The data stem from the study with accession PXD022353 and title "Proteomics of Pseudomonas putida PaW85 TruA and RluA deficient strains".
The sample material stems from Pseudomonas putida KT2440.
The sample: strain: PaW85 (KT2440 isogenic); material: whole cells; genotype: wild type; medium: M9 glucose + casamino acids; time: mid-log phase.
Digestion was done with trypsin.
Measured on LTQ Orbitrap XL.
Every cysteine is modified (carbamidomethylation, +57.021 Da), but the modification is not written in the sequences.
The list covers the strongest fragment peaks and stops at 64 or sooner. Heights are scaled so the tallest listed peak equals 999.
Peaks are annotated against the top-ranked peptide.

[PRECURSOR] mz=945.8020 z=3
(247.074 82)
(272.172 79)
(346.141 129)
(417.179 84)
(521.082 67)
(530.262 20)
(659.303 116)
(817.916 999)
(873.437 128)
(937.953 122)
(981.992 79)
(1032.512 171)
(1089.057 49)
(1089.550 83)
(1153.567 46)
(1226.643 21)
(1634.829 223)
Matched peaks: y2 +PR 272.172, y10 1226.643, y14 1634.829, y14++ 817.916, y17++ +AQE 981.992, y18++ +T 1032.512, y19++ +I 1089.057, y20++ +E 1153.567, b2 +MD 247.074, b3 +V 346.141, b4 +A 417.179, b5 +L 530.262, b6 +E 659.303, b8 +IT 873.437, y16-NH3++ 937.953, y19++ isotope 1089.550
Call: MDVALEITAQEPPDVFNHNLETVPR - 0.90
Mods: none | Monoisotopic mass: 2834.3909 Da | Error: -2.4 ppm | Share of listed intensity explained: 97% | Cleavages seen: 10 of 24 | Protein: Lipoyl synthase (lipA, Q88DM5) | Organism: Pseudomonas putida